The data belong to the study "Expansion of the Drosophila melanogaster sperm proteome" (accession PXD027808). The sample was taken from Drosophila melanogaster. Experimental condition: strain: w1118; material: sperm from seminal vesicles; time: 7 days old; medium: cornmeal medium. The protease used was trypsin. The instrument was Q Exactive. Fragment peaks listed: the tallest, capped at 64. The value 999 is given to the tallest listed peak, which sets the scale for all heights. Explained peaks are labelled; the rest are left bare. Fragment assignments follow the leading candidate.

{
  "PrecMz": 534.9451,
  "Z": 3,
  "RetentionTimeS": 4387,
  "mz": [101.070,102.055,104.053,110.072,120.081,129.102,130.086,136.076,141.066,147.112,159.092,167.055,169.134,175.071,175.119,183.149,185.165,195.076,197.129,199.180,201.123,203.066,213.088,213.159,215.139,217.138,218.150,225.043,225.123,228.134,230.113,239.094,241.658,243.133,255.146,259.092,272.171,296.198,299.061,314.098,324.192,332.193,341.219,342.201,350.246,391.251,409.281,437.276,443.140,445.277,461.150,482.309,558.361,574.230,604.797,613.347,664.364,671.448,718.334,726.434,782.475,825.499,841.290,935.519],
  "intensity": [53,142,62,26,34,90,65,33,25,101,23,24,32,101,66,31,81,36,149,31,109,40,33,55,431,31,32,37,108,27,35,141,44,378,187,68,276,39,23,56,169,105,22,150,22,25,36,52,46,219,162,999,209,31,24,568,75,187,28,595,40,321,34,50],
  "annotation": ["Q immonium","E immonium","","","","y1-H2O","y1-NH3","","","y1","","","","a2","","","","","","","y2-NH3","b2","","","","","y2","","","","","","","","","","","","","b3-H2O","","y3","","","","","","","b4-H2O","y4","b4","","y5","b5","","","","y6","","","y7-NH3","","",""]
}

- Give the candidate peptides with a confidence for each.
  DSEEIETQLLLNAK
Est. probability: 99%
Probable co-eluting peptide: ELVLMPLPR, 2+, precursor 534.32. Ions: 175.119 (y1) | 243.133 (b2) | 272.171 (y2) | 342.201 (b3) | 482.309 (y4) | 613.347 (y5) | 726.434 (y6) | 825.499 (y7)